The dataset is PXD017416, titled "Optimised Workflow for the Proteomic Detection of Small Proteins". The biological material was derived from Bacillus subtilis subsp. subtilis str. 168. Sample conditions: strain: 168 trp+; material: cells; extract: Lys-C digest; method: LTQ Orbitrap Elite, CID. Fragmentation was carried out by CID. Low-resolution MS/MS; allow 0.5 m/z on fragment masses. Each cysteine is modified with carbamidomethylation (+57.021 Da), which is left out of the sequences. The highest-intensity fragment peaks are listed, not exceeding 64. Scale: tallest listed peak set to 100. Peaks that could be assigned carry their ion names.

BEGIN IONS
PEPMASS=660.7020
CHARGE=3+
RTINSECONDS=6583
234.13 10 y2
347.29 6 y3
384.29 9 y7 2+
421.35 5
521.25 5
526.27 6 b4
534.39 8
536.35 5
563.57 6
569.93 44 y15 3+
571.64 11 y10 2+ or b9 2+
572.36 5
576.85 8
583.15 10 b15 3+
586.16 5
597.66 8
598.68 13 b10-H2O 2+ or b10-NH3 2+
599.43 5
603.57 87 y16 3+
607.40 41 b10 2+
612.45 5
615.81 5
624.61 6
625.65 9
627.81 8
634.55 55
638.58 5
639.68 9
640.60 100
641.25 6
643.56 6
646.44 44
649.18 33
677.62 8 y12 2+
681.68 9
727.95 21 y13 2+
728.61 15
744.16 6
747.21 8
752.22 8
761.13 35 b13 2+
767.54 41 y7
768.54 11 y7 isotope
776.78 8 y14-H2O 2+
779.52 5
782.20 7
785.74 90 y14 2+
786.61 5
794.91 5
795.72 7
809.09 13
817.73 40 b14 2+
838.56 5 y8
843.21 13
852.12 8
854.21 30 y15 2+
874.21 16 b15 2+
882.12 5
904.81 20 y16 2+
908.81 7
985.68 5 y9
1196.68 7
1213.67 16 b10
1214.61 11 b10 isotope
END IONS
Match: [+43.0058]-ETHDTVIRFAPPLIISK, probability 0.75
Precursor neutral mass: 1979.084 Da